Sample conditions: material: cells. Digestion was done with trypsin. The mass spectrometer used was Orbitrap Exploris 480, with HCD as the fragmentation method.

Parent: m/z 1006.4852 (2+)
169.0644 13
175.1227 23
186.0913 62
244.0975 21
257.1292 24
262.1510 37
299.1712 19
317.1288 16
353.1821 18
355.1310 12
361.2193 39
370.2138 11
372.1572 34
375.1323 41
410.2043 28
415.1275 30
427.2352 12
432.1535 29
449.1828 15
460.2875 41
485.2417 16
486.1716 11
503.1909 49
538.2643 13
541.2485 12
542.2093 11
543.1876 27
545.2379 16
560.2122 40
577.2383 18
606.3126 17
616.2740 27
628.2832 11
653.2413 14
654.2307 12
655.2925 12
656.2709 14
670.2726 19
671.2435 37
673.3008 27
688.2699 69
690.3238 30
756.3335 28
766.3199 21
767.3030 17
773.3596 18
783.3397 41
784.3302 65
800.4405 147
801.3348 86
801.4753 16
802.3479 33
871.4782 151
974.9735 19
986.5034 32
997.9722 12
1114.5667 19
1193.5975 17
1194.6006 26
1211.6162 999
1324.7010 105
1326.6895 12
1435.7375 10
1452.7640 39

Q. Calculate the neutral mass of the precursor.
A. Multiplying (m/z − 1.00728) by 2 gives a neutral mass of 2010.956 Da.

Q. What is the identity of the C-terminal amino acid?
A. Arginine (R).

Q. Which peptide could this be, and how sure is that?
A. {"GQMDQQIPQDAPGWVVSR": "almost certain"}

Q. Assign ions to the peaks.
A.
m/z 262.1510: y2
m/z 317.1288: b3
m/z 361.2193: y3
m/z 375.1323: int QMD
m/z 415.1275: b4-NH3
m/z 432.1535: b4
m/z 460.2875: y4
m/z 485.2417: y9-NH3++
m/z 503.1909: int QMDQ
m/z 543.1876: b5-NH3
m/z 560.2122: b5
m/z 606.3126: y11++
m/z 671.2435: b6-NH3
m/z 688.2699: b6
m/z 783.3397: b7-H2O
m/z 784.3302: b7-NH3
m/z 800.4405: y7
m/z 871.4782: y8
m/z 986.5034: y9
m/z 997.9722: parent-NH3++
m/z 1114.5667: y10
m/z 1193.5975: y11-H2O
m/z 1194.6006: y11-NH3
m/z 1211.6162: y11
m/z 1324.7010: y12
m/z 1435.7375: y13-NH3
m/z 1452.7640: y13

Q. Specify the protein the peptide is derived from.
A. Colicin V production protein (Pden_3940, A1B912), residues 157 to 174.

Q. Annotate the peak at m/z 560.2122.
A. The m/z 560.2122 peak is b5, meaning the first 5 residues (GQMDQ), charge 1+.

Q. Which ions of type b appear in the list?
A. b3, b4, b5 and b6.